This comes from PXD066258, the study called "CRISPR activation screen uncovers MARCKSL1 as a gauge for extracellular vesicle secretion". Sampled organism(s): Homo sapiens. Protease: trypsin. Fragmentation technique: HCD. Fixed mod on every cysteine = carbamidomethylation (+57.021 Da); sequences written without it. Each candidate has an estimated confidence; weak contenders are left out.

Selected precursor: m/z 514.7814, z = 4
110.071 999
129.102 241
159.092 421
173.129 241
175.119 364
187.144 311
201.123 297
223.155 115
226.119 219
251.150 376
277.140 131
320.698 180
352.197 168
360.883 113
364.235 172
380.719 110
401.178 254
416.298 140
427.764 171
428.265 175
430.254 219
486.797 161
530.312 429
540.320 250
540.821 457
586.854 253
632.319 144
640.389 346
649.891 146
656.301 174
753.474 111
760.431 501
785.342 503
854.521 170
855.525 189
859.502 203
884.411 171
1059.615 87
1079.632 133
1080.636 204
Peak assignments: y1 at 175.12, y7++ at 380.72, b3 at 401.18, y8++ at 430.25, y9++ at 486.80, y10++ at 530.31, y11++ at 586.85, b6 at 656.30, y7 at 760.43, b7 at 785.34, y8 at 859.50, b8 at 884.41, y10 at 1059.62
Possible peptides:
1. RDEPTGEVLSLVGKLEGTR (0.99)
Formula: C87H150N26O31
Precursor mass error: +0.2 ppm
Cleavages seen: 9 of 18
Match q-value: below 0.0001
Protein: U5 small nuclear ribonucleoprotein 200 kDa helicase (SNRNP200, O75643)
Residues: 33-51
Organism: Homo sapiens
Measured neutral mass: 2055.096 Da
Stretches of unproven order: R1-E3, P4-G6, G13-T18